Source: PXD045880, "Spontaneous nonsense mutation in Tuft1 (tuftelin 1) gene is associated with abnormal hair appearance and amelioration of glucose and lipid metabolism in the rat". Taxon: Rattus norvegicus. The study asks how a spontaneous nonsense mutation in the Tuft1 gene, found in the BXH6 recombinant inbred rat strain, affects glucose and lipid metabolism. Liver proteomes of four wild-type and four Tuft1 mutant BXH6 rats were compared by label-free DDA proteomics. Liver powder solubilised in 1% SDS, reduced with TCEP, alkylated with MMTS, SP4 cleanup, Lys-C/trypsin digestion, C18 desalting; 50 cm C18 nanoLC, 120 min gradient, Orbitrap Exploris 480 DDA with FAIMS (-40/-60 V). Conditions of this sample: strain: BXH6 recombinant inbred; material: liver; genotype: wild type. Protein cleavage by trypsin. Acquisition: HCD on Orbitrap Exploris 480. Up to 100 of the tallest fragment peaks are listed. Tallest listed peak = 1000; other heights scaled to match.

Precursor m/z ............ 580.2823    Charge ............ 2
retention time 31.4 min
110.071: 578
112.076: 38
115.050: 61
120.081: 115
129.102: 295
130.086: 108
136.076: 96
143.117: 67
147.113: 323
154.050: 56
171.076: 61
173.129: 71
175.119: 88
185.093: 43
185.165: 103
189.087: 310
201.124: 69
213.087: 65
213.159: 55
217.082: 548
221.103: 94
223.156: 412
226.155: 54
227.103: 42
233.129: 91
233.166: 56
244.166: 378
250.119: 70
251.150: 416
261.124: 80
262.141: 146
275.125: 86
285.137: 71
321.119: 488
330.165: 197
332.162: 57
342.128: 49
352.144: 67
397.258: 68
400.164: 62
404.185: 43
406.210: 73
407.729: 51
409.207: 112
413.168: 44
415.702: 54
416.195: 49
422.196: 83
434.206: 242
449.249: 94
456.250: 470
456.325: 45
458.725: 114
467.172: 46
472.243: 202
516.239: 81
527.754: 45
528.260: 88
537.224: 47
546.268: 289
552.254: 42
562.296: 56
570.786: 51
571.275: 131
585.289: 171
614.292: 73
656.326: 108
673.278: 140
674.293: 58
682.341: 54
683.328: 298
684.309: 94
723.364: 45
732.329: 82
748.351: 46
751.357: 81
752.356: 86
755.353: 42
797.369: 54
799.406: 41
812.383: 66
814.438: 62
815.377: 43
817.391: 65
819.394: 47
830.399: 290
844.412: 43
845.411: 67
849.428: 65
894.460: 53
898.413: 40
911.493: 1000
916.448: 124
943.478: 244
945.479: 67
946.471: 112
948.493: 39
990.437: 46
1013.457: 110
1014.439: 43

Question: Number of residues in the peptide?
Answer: A total of 9 residues.

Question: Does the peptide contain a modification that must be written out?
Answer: None to report.

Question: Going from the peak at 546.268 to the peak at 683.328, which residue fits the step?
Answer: The peaks are 137.060 apart, matching histidine (H) with residue mass 137.059.

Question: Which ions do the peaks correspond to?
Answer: 147.113 = y1+ +K, 262.141 = y2+ +D, 409.207 = y3+ +F, 546.268 = y4+ +H, 683.328 = y5+ +H, 830.399 = y6+ +F, 415.702 = y6++, 943.478 = y7+ +L, 472.243 = y7++, 217.082 = b2+ +SE, 330.165 = b3+ +L, 614.292 = b5+ +FH, 751.357 = b6+ +H, 898.413 = b7+ +F, 1013.457 = b8+ +D, 129.102 = y1-H2O+, 130.086 = y1-NH3+, 528.260 = y4-H2O+, 812.383 = y6-H2O+, 527.754 = y8-H2O++, 189.087 = a2+, 571.275 = precursor-H2O++, 400.164 = internal HFD, 422.196 = internal FHH, 537.224 = internal HHFD, 110.071 = immonium H, 120.081 = immonium F

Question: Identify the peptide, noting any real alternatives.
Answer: SELFHHFDK
Confidence: near certain, 99%

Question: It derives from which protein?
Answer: ATP-binding cassette sub-family G member 5 (Abcg5, Q99PE7), residues 255 to 263.